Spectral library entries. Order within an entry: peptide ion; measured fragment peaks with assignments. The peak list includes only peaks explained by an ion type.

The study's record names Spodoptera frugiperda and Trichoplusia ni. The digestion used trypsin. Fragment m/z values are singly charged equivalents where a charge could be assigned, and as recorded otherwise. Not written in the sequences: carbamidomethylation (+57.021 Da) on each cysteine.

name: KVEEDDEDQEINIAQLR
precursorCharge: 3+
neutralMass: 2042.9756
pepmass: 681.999
mz: [175.119, 228.136, 288.205, 416.260, 470.278, 487.298, 600.387, 601.291, 609.246, 697.401, 714.429, 716.309, 827.505, 845.355, 956.565, 960.381, 1088.443, 1217.481]
intensity: [8, 5, 4, 7, 6, 59, 18, 5, 5, 6, 100, 6, 34, 16, 5, 24, 7, 55]
ion: ["y_1", "int(IN)", "y_2", "y_3", "y_4-NH3", "y_4", "y_5", "b_5", "b_10 2+", "y_6-NH3", "y_6", "b_6", "y_7", "b_7", "y_8", "b_8", "b_9", "b_10"]
Reliability: 0.99

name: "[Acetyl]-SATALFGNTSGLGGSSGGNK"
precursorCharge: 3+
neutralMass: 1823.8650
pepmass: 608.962
mz: [120.081, 129.102, 147.113, 173.092, 183.077, 201.088, 216.098, 228.135, 261.157, 273.119, 274.142, 284.124, 302.135, 318.180, 319.142, 355.161, 373.172, 375.201, 420.187, 462.231, 468.249, 486.257, 549.263, 588.272, 606.285, 633.325, 645.297, 646.286, 663.306, 776.394, 833.412, 902.433, 905.437, 920.444, 1021.492, 1135.533, 1175.535, 1192.556, 1321.606, 1339.618]
intensity: [7, 4, 2, 4, 10, 3, 3, 6, 5, 3, 3, 39, 12, 3, 4, 51, 32, 7, 3, 8, 3, 21, 8, 4, 22, 4, 4, 3, 100, 17, 42, 4, 4, 32, 12, 4, 6, 14, 9, 7]
ion: ["imm F", "y_1-H2O", "y_1", "a_2", "b_2-H2O", "b_2", "int(NT)", "int(GLG)", "y_2", "int(GNT)", "a_3", "b_3-H2O", "b_3", "y_3", "int(FGN)", "b_4-H2O", "b_4", "y_4", "int(FGNT)", "y_5", "b_5-H2O", "b_5", "y_6", "y_7-H2O", "y_7", "b_6", "y_8-H2O", "y_8-NH3", "y_8", "y_9", "y_10", "y_11-H2O", "b_9", "y_11", "y_12", "y_13", "y_14-NH3", "y_14", "y_15-H2O", "y_15"]
Reliability: 0.99